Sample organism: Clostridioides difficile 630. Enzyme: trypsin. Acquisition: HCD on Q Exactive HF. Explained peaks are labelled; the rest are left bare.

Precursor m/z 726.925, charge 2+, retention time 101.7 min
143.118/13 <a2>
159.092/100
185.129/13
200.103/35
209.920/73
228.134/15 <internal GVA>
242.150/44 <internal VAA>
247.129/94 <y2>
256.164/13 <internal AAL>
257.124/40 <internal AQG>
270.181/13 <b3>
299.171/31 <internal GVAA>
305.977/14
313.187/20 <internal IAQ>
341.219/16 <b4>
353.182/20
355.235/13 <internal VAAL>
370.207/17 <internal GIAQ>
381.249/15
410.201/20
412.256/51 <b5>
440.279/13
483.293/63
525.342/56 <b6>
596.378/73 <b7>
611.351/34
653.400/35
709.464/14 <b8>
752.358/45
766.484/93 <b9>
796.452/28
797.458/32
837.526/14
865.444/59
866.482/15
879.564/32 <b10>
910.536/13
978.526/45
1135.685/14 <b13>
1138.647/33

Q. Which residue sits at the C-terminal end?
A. Aspartate, D.

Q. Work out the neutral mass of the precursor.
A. It comes to 1451.835 Da, via (m/z − 1.00728) × 2.

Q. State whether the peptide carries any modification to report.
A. No reportable modification.

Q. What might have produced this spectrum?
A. IGVAALALGIAQGALD (firm, 99%)

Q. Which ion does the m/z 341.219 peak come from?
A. The signal at m/z 341.219 corresponds to b4, namely the first 4 residues (IGVA), charge 1+.

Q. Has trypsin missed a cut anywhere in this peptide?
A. No missed sites.